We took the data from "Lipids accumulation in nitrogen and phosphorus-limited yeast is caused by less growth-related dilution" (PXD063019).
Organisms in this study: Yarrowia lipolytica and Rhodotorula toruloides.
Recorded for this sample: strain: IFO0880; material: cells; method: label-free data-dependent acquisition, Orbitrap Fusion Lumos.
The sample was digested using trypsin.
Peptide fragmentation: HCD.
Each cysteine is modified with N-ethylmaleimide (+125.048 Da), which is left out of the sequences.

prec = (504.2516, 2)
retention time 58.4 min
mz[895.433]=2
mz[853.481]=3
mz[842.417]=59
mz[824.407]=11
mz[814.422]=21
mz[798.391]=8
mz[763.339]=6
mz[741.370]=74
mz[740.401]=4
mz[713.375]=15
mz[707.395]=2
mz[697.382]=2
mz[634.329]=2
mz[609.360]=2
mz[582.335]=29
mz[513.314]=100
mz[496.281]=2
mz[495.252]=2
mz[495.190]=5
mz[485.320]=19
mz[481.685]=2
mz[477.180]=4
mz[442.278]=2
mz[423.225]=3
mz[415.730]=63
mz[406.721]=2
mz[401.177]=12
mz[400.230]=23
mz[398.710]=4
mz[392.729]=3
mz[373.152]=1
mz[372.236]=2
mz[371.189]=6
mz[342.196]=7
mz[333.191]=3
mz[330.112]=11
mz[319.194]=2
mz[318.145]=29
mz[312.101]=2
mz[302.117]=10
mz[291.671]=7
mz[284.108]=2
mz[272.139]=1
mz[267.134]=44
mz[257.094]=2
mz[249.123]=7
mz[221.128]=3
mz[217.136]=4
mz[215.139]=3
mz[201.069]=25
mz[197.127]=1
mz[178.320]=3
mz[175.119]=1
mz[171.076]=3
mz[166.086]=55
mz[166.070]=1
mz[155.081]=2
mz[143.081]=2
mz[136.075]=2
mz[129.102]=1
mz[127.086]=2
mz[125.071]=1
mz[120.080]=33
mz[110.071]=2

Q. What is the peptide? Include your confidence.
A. RATAICTF
Posterior probability: 95%

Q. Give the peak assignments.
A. 120.080: F immonium, 166.086: y1, 249.123: y2-H2O, 267.134: y2, 302.117: int. CT-CO, 312.101: int. CT-H2O, 330.112: int. CT, 371.189: b6++, 372.236: a4, 400.230: b4, 477.180: y3-H2O, 485.320: a5, 495.190: y3, 495.252: precursor-H2O++, 513.314: b5, 713.375: a6, 741.370: b6, 814.422: a7, 824.407: b7-H2O, 842.417: b7